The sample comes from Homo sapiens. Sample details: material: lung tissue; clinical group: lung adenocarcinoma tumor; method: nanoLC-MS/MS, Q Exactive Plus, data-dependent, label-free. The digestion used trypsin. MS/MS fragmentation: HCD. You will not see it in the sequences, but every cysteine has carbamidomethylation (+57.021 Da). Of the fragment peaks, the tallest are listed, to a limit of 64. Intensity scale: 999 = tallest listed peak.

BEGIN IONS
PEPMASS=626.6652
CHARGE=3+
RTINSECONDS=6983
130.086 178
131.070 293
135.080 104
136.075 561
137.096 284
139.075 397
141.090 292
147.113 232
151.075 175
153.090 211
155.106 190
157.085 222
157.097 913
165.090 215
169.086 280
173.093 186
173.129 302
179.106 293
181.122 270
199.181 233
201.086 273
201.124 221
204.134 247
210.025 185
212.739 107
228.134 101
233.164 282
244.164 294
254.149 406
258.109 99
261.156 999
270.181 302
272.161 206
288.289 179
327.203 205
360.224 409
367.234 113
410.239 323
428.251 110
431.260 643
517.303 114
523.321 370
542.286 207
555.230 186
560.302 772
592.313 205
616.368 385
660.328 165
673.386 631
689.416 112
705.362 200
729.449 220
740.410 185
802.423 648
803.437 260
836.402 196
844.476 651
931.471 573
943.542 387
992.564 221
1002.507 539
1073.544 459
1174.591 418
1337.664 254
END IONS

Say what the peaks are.
y(1) +K (147.11), y(2) +G (204.13), y(3) +G (261.16), y(4) +V (360.22), y(5) +A (431.26), y(6) +E (560.30), y(7) +I (673.39), y(8) +E (802.42), y(9) +E (931.47), y(10) +A (1002.51), y(11) +A (1073.54), y(12) +T (1174.59), y(13) +Y (1337.66), b(1) +(carb)-L (157.10), b(2) +L (270.18), b(3) +G (327.20), b(4) +T (428.25), y(1)-NH3 (130.09), y(13)-H2O++ (660.33), b(4)-H2O (410.24), b(5)-H2O (523.32), int TA (173.09), int AE (201.09), int AVG (228.13), int LGT-H2O (254.15), int LGT (272.16), Imm-Y (136.08)

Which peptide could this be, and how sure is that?
  (carb)-LLGTIYTAAEEIEAVGGK, probability 99%